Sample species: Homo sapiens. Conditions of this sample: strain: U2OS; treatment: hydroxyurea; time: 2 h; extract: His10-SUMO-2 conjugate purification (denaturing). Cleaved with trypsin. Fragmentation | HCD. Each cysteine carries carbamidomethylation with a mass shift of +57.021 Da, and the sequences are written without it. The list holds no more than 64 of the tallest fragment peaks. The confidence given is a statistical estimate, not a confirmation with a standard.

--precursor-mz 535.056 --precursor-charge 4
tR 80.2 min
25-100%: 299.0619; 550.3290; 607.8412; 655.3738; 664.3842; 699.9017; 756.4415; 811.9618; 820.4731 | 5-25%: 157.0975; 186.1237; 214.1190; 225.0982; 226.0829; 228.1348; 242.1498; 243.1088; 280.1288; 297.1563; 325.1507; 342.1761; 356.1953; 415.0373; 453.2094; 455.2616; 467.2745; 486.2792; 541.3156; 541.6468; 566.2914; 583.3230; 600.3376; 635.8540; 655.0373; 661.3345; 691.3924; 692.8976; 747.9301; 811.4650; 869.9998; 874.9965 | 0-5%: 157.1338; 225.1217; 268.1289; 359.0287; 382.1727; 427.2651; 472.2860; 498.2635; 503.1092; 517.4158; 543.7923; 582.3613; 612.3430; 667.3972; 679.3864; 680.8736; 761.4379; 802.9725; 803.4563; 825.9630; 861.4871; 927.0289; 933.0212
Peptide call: [Carbamyl]-LQNVQIALDYLRHRQVK
Reliability: 0.99
PTMs: carbamylation on the N-terminus
Formula: C94H157N31O26
Matched intensity: 67%
Backbone bonds with an ion: 10 of 16
Protein: Plectin (PLEC, Q15149)
Protein positions: 237-253
Species: Homo sapiens
Precursor neutral mass: 2136.195 Da
Order not fixed by the main ion series: Y10-R12, H13-K17
Peak annotations:
m/z 667.3972: y5
m/z 550.3290: y8 2+
m/z 607.8412: y9 2+
m/z 664.3842: y10 2+
m/z 699.9017: y11 2+
m/z 756.4415: y12 2+
m/z 820.4731: y13 2+
m/z 869.9998: y14 2+
m/z 927.0289: y15 2+
m/z 157.0975: b1
m/z 498.2635: b4
m/z 655.3738: y10-H2O 2+
m/z 691.3924: y11-NH3 2+
m/z 747.9301: y12-NH3 2+
m/z 811.4650: y13-H2O 2+
m/z 811.9618: y13-NH3 2+
m/z 861.4871: y14-NH3 2+
m/z 268.1289: b2-NH3
m/z 382.1727: b3-NH3
m/z 186.1237: int NV-CO
m/z 214.1190: int NV
m/z 228.1348: int VQ
m/z 242.1498: int QI
m/z 243.1088: int QN
m/z 342.1761: int QNV
m/z 455.2616: int NVQI